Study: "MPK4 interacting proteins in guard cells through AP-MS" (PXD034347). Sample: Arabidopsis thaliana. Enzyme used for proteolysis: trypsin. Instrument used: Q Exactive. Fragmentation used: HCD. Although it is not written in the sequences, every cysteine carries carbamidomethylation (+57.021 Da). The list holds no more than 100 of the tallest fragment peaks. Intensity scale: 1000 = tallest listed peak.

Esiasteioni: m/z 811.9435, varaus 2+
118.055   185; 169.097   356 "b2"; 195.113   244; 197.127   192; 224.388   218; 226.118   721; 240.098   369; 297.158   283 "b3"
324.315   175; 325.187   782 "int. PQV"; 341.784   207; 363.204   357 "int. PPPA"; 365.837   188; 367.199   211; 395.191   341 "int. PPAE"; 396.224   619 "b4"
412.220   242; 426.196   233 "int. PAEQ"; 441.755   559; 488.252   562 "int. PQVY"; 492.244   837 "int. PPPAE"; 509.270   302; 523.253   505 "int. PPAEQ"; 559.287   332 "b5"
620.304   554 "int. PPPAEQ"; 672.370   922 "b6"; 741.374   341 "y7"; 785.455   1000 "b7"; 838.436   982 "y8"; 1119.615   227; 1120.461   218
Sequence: APQVYILPPPAEQLS
Assignment confidence: confident
Close rivals: none in contention
Precursor error: +0.5 ppm
Cleavages seen: 7 of 14
Peptide ends: one end was not made by the enzyme
Order taken from the database: A1-P2, P9-S15